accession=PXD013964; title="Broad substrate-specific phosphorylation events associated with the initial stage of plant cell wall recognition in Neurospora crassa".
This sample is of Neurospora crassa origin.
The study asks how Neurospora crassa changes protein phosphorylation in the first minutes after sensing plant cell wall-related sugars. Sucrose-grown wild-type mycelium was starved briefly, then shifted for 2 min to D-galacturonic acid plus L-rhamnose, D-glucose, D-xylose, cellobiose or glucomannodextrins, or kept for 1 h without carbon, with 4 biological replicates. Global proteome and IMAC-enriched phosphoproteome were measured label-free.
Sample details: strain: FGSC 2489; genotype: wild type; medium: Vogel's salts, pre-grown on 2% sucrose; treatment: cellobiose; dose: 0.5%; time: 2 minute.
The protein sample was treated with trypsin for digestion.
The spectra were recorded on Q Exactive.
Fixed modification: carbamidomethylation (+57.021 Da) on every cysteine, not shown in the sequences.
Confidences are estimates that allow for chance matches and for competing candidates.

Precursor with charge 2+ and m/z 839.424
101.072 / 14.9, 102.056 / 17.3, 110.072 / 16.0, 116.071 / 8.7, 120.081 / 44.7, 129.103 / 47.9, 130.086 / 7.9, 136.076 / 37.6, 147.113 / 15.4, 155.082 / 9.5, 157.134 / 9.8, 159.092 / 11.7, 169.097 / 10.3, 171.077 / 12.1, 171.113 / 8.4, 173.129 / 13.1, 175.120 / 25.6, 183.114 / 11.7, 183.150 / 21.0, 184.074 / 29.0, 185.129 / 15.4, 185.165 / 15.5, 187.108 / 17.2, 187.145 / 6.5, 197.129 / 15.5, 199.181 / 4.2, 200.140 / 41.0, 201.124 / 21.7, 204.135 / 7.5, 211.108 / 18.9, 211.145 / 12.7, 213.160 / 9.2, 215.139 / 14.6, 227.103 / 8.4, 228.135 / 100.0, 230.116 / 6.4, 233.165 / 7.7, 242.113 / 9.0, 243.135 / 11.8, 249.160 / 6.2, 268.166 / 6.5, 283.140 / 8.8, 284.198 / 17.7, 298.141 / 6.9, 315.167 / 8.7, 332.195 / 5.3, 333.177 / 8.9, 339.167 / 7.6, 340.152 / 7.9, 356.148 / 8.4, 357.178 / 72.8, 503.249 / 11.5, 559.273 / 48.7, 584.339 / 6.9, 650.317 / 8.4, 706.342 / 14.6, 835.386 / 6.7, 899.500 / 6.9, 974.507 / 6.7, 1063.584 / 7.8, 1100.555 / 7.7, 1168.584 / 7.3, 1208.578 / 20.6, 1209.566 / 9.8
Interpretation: NLEIPLYEFPEEGK (confidence 99%)
Mods: none; Matched intensity: 62%; Source protein: Cytochrome b-c1 complex subunit Rieske, mitochondrial (fes-1, P07056); Position in protein: 214-227; Neutral mass: 1676.833 Da; Termini: one end was not made by the enzyme; Stretches of unproven order: N1-L2, P5-Y7, P10-E11
Assignments: 102.056 immonium E, 120.081 immonium F, 129.103 y1-H2O, 130.086 y1-NH3, 136.076 immonium Y, 147.113 y1, 183.150 internal-IP-CO, 187.108 y2-NH3, 200.140 a2, 204.135 y2, 211.108 b2-NH3, 211.145 internal-IP, 215.139 internal-LE-CO, 227.103 internal-PE, 228.135 b2, 243.135 internal-LE, 315.167 y3-H2O, 333.177 y3, 339.167 b3-H2O, 340.152 b3-NH3, 356.148 internal-PEE, 357.178 b3, 503.249 internal-PLYE, 559.273 y5, 650.317 internal-PLYEF, 706.342 y6, 835.386 y7, 1208.578 y10